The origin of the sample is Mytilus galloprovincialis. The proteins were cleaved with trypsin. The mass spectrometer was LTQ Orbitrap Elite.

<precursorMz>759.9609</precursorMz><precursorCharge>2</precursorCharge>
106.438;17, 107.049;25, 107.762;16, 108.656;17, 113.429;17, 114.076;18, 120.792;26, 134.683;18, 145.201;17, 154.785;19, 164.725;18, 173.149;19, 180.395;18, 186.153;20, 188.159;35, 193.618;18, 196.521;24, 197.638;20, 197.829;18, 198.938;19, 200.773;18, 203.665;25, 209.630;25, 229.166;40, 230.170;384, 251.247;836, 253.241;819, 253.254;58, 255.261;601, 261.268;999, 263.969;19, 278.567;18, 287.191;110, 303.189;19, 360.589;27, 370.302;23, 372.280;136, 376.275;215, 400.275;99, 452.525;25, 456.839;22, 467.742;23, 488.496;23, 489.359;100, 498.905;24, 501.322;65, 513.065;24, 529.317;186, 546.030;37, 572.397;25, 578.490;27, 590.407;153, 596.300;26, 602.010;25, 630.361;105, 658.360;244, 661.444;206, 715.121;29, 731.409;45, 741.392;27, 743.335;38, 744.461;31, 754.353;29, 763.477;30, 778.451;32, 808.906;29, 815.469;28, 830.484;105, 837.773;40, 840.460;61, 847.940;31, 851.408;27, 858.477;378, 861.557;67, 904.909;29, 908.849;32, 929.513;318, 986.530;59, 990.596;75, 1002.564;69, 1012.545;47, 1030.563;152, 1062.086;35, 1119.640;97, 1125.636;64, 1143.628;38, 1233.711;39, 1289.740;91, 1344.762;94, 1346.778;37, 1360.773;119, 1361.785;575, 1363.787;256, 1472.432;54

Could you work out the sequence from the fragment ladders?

The uncharged mass of the precursor at m/z 759.9609 (2+) is 1517.907 Da.

From a start of water plus a proton (19.018), the y ions read from the C-terminal end:
y1 376.275: +357.257 = K(+229.16)
y2 489.359: +113.084 = L/I
y3 590.407: +101.048 = T
y4 661.444: +71.037 = A
y6 861.557: +200.113 = maybe L/I + S, or T + V; order not shown
y7 990.596: +129.039 = E
y8 1119.640: +129.044 = E
Difference between MH+ and the last y ion: 399.27 = maybe A + V, or G + L/I, after taking off the terminal +229.16; order not shown

Take a proton (1.007) as the start and read the b series from the N-terminus:
b1 287.191: +286.184 = G with the terminal +229.16
b2 400.275: +113.084 = L/I
b3 529.317: +129.042 = E
b4 658.360: +129.043 = E
b6 858.477: +200.117 = maybe L/I + S, or T + V; order not shown
b7 929.513: +71.036 = A
b8 1030.563: +101.050 = T
Beyond the last b ion, up to the whole peptide (MH+, less water): 470.34 = maybe K(+229.16) + L/I; order not shown

Result: (+229.16)-GLEE[gap 200.117]ATLK(+229.16), incomplete where a mass is shown. I and L are not distinguished.

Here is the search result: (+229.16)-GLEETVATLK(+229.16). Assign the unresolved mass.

The gap of 200.117 is TV, calculated 200.116.
Whole peptide: calculated 1517.907 Da, measured 1517.907.

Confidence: 99%
Peaks accounted for:
* 376.275 = y1 +K(+229.16)
* 489.359 = y2 +L
* 590.407 = y3 +T
* 661.444 = y4 +A
* 861.557 = y6 +TV
* 990.596 = y7 +E
* 1119.640 = y8 +E
* 287.191 = b1 +(+229.16)-G
* 400.275 = b2 +L
* 529.317 = b3 +E
* 658.360 = b4 +E
* 858.477 = b6 +TV
* 929.513 = b7 +A
* 1030.563 = b8 +T
* 572.397 = y3-H2O
* 741.392 = b5-H2O
* 840.460 = b6-H2O
* 1012.545 = b8-H2O
* 1125.636 = b9-H2O
* 372.280 = a2
* 501.322 = a3
* 630.361 = a4
* 830.484 = a6
* 1002.564 = a8
* 230.170 = tag ion